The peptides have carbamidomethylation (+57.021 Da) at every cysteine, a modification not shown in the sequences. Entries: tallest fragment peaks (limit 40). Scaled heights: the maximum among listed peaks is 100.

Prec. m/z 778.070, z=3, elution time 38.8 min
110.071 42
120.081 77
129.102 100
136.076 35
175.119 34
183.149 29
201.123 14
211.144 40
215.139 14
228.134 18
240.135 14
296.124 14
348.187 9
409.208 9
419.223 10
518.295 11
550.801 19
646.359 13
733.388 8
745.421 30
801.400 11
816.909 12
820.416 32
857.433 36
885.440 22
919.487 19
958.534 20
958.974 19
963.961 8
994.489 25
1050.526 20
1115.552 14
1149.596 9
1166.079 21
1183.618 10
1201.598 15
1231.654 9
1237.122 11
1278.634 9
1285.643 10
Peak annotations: 175.119: y1+ | 733.388: y6+ | 820.416: y7+ | 919.487: y8+ | 1050.526: y9+ | 1149.596: y10+ | 1278.634: y11+ | 1183.618: b10+ | 211.144: b2-NH3+
Peptide matches:
1) VKNWLGNEIEVMVSTEEAKR [90%]
Molecular formula: C101H166N28O33S
Protein match: Chromosome-associated kinesin KIF4A (KIF4A, O95239)
Residues: 743-762
Neutral mass: 2331.188 Da
Residues the ladder does not order: V1-I9, T15-K19

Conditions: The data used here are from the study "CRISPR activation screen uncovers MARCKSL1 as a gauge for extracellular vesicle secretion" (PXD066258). The analysed material came from Homo sapiens. Digestion of the proteins employed trypsin. MS2 fragmentation method: HCD.